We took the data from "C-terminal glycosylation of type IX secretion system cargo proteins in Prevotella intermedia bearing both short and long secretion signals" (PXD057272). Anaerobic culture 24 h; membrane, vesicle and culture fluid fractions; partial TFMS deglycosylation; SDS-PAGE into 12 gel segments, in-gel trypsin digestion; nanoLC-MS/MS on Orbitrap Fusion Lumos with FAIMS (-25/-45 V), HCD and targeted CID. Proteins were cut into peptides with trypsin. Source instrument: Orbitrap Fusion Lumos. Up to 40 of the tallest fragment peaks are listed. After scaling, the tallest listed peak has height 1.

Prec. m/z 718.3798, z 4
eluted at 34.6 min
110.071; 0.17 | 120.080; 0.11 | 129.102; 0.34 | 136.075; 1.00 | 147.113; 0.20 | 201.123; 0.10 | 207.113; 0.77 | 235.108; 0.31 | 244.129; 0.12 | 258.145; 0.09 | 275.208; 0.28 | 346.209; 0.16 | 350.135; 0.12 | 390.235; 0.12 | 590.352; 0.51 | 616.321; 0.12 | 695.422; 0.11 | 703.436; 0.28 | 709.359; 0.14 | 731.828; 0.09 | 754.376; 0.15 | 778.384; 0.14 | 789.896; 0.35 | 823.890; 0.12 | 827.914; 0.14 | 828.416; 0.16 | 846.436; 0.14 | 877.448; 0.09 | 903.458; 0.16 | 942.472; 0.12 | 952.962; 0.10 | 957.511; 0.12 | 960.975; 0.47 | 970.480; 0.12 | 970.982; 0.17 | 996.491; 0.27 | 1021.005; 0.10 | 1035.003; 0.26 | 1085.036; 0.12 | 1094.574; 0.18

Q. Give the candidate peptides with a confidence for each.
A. {"AYDNTLNKIQEHQVVEGEVISIDKK": "99%"}

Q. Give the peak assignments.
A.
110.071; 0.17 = H immonium | 120.080; 0.11 = ? | 129.102; 0.34 = y1-H2O | 136.075; 1.00 = Y immonium | 147.113; 0.20 = y1 | 201.123; 0.10 = IS internal | 207.113; 0.77 = a2 | 235.108; 0.31 = b2 | 244.129; 0.12 = DK internal | 258.145; 0.09 = ? | 275.208; 0.28 = y2 | 346.209; 0.16 = ? | 350.135; 0.12 = b3 | 390.235; 0.12 = y3 | 590.352; 0.51 = y5 | 616.321; 0.12 = ? | 695.422; 0.11 = ? | 703.436; 0.28 = y6 | 709.359; 0.14 = ? | 731.828; 0.09 = ? | 754.376; 0.15 = ? | 778.384; 0.14 = b13²⁺ | 789.896; 0.35 = ? | 823.890; 0.12 = ? | 827.914; 0.14 = b14²⁺ | 828.416; 0.16 = b14²⁺ isotope | 846.436; 0.14 = ? | 877.448; 0.09 = b15²⁺ | 903.458; 0.16 = ? | 942.472; 0.12 = ? | 952.962; 0.10 = ? | 957.511; 0.12 = ? | 960.975; 0.47 = ? | 970.480; 0.12 = b17²⁺ | 970.982; 0.17 = b17²⁺ isotope | 996.491; 0.27 = ? | 1021.005; 0.10 = ? | 1035.003; 0.26 = b18²⁺ | 1085.036; 0.12 = ? | 1094.574; 0.18 = ?
Likely also present: YADNLAFEHHFDVHLAQK (3+, m/z 719.02): 346.209 y3, 695.422 y6, 957.511 y8, 1094.574 y9